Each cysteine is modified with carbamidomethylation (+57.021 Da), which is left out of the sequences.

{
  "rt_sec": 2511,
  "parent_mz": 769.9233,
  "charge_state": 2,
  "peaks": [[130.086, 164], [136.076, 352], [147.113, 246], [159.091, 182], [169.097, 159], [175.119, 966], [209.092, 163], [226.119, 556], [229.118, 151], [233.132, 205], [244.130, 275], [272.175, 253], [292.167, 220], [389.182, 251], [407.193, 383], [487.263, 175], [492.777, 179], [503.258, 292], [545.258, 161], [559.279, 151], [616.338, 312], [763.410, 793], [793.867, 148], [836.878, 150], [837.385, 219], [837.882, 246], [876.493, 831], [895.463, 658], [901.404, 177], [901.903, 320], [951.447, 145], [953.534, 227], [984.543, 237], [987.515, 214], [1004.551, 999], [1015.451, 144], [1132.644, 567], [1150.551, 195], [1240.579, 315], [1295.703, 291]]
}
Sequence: DKYKQIFLGGVDR [near certain]
Formula: C70H111N19O20
Intensity explained: 58%
Protein match: ADP/ATP translocase 1 (Slc25a4, P48962)
Taxon: Mus musculus
Measured neutral mass: 1537.832 Da
Fragment matches: {"1004.551": "y9+", "175.119": "y1+", "876.493": "y8+", "763.410": "y7+", "1132.644": "y10+", "226.119": "b2-H2O+", "407.193": "b3+", "136.076": "imm Y", "616.338": "y6+", "503.258": "y5+", "1295.703": "y11+", "244.130": "b2+", "389.182": "b3-H2O+", "292.167": "int(KY)", "987.515": "y9-NH3+"}

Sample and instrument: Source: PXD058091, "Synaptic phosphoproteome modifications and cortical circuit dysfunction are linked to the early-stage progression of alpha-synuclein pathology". The origin of the sample is Mus musculus. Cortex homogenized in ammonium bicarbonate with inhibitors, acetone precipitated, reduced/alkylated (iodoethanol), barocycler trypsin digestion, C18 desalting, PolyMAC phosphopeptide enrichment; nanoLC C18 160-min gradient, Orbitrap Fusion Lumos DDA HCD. The sample: strain: C57; material: sensorimotor cortex homogenate; treatment: alpha-synuclein preformed fibrils; time: 3 months post-injection; extract: phosphopeptide enrichment (PolyMAC). Proteins were proteolysed with trypsin. Mass spectrometer: Orbitrap Fusion Lumos. Fragmentation method: HCD.